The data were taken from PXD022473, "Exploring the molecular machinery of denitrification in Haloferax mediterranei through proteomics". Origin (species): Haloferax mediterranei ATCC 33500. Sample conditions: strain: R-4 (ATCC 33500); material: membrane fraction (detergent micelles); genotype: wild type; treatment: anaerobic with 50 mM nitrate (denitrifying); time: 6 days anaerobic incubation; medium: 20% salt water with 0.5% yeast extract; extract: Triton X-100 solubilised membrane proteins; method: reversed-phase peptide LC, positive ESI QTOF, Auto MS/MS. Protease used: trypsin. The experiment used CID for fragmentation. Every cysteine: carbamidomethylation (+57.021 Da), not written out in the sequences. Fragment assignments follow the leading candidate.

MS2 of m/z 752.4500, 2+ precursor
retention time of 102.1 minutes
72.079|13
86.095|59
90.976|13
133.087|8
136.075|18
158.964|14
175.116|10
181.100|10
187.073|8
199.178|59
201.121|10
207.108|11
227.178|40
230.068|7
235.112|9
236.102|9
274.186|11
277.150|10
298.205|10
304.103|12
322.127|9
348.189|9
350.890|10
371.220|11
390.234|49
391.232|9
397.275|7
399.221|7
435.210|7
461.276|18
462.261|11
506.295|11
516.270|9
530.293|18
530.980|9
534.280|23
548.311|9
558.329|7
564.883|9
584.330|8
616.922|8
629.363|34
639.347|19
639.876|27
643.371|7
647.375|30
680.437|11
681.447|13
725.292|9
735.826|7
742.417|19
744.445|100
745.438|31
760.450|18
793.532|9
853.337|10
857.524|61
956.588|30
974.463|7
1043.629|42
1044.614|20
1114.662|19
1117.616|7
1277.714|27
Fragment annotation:
y1 +R	175.116
y2 +V	274.186
y6	744.445
y8 +VL	956.588
y9 +S	1043.629
y10 +A	1114.662
y11 +Y	1277.714
b2 +LI	227.178
b3 +Y	390.234
b4 +A	461.276
b5 +S	548.311
b6 +V	647.375
b7 +L	760.450
b8 +P	857.524
b10 +M(ox)I	1117.616
y7-64	793.532
b5-18	530.293
b6-18	629.363
a2	199.178
int. IYA	348.189
imm V	72.079
imm L/I	86.095
imm Y	136.075
Proposed sequence: LIYASVLPM(ox)ILVR
Estimated probability: 99%
Modifications: oxidation on M9
Molecular formula: C71H122N16O17S
Mass error: -2.7 ppm
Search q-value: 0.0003
From protein: Protein translocase subunit SecY (secY, I3R7N6)
Location: 287-299
Species: Haloferax mediterranei
Measured neutral mass: 1502.885 Da
Residues the ladder does not order: M9-I10